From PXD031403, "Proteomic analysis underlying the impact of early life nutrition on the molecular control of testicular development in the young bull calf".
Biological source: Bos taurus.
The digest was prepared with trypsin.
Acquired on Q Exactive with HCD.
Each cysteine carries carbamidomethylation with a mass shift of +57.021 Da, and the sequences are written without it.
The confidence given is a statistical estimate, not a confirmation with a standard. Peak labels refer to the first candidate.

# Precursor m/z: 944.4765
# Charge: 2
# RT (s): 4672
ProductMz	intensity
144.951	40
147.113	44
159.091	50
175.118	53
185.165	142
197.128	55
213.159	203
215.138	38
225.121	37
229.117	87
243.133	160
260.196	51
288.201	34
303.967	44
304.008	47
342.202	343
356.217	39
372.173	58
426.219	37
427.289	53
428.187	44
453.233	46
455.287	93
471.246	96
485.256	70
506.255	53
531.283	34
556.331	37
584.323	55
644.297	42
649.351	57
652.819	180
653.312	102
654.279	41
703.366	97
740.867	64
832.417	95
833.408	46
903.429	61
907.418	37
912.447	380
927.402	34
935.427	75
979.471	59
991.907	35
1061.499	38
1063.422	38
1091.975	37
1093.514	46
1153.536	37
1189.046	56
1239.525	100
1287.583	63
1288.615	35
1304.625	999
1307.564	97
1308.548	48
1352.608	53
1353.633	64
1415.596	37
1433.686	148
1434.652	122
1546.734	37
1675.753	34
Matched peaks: y1 +R at 175.118, y2 +L at 288.201, y4 +NE at 531.283, y6 +AT at 703.366, y7 +E at 832.417, y8 +F at 979.471, y9 +N at 1093.514, y11 +PN at 1304.625, y11 2+ at 652.819, y12 +E at 1433.686, y13 +L at 1546.734, b2 +VL at 213.159, b3 +E at 342.202, b4 +L at 455.287, b5 +E at 584.323, y11-NH3 at 1287.583, y11-NH3 2+ at 644.297, a2 at 185.165, a4 at 427.289, a5 at 556.331, int. LE-CO at 215.138, int. LE-H2O at 225.121, int. LE at 243.133, int. LEL at 356.217, int. ELE at 372.173, int. LELE at 485.256
Interpretation: VLELEPNNFEATNELR
Confidence in the match: very strong, 99%
Elemental formula: C82H130N22O29
Monoisotopic mass: 1886.9374 Da
Backbone bonds with an ion: 11 of 15
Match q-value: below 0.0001
Protein match: RNA polymerase II-associated protein 3 (RPAP3, A0AAA9SL80)
Species: Bos taurus
Neutral mass: 1886.938 Da
Stretches of unproven order: V1-L2, P6-N7, A11-T12, N13-E14